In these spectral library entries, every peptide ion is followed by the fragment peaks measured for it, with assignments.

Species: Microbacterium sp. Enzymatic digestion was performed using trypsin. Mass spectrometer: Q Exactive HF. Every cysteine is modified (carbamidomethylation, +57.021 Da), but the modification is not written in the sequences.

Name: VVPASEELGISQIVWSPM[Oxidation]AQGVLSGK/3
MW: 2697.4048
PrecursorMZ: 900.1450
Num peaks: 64
185.128 68
185.165 42
186.124 60 y2-H2O+
187.088 48
199.144 324 b2+
204.134 247 y2+
214.155 37
216.098 347 int SQ
240.133 48
245.095 125 int PM[Oxidation]
256.130 174 int PAS
268.166 40 int VPA
274.119 54 int WS
286.155 53 int VW
291.165 388 y3+
316.130 50 int PM[Oxidation]A
329.182 131 int ISQ
373.187 42 int VWS
385.172 70 int PASE
404.250 313 y4+
441.194 39
444.194 74 int PM[Oxidation]AQ
496.200 42
502.269 43 y10++
513.343 41
514.217 189 int PASEE
560.343 302 y6+
600.282 61 int PM[Oxidation]AQGV
609.292 44
614.326 50
627.295 271 int PASEEL
666.317 67
684.322 343
688.407 57 y7+
726.359 41
759.434 178 y8+
769.409 68
783.386 55
797.403 446
800.403 56 y15-NH3++
825.436 52 b8+
866.423 134
882.449 134 b9+
884.438 46
896.471 61
906.471 54 y9+
939.529 509 y10-CH4SO+
994.484 151
995.521 174
1003.525 999 y10+
1012.493 400
1026.560 229 y11-CH4SO+
1090.556 731 y11+
1092.540 45
1125.580 255
1210.650 44 b12+
1212.645 244 y12-CH4SO+
1224.647 211
1276.636 617 y12+
1311.714 61 y13-CH4SO+
1323.739 56 b13+
1324.700 110
1375.701 206 y13+
1376.696 219 y13+ isotope
Estimated confidence: high, 99%

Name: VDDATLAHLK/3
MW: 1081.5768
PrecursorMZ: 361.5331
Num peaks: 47
84.081 213 K-NH3 immonium
86.097 999 L/I immonium
88.040 49 D immonium
101.108 18 K immonium
110.072 69 H immonium
120.081 76
129.102 308 y1-H2O+
130.086 62 y1-NH3+
136.076 28
147.113 165 y1+
157.097 53
157.134 108 int LA-CO
159.077 60
169.097 58
173.093 16 int AT
175.120 22
185.056 83
185.129 28 int LA
187.108 55 a2+
199.180 23
201.124 22
203.067 66 int DD-CO
209.104 19 int AH
215.101 23 b2+
231.062 110 int DD
244.166 113
251.150 17 int HL
254.160 22
260.198 76 y2+
272.124 28
315.203 22
322.187 53 int LAH
343.161 17
387.199 25
397.256 33 y3+
398.241 61
435.187 22
459.263 19
468.292 81 y4+
515.295 121
581.380 32 y5+
595.286 18
596.290 22
628.374 55
682.425 62 y6+
743.410 113
753.457 17 y7+
Estimated confidence: high, 99%

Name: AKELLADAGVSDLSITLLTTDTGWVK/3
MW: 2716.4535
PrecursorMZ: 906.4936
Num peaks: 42
187.144 273 int IT-CO
197.128 86 int IT-H2O
200.139 150 b2+
201.123 158 int LS
215.139 336 int IT
218.097 133
228.134 133 int AGV
246.180 257 y2+
284.160 247
304.163 99
329.181 86 b3+
343.163 91 int DAGV
345.158 76 int TGW
359.175 154
388.825 76
432.258 123 y3+
442.264 103 b4+
489.284 106 y4+
520.233 85
555.349 261 b5+
590.332 475 y5+
626.386 94 b6+
703.351 90
705.359 114 y6+
760.377 270
776.369 131
806.402 542 y7+
968.540 146 b10+
976.461 283
1020.532 999 y9+
1063.480 110
1118.516 97
1133.616 312 y10+
1134.589 100 b23-H2O++
1170.590 224 b12+
1177.487 122
1234.677 495
1283.683 120 b13+
1352.679 101
1353.702 141
1371.738 104
1557.683 88
Estimated confidence: high, 99%

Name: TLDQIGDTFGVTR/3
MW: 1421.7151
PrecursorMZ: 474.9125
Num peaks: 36
101.071 104 Q immonium
102.056 35
104.597 30
109.852 29
115.087 101
120.081 999 F immonium
129.102 123
133.061 56
136.076 111
147.113 55
157.133 61
158.093 35 y1-NH3+
159.077 91
159.092 31
169.134 33
175.119 225 y1+
187.071 52
187.144 435 a2+
212.902 30
215.139 135 b2+
221.128 33
244.092 168 int DQ
259.140 60 y2-NH3+
276.168 58 y2+
330.166 30 b3+
375.233 53 y3+
385.173 153
397.229 34
432.257 553 y4+
456.318 63
458.217 54
579.326 162 y5+
680.380 41 y6+
684.421 86
720.367 37
852.426 44 y8+
Estimated confidence: high, 99%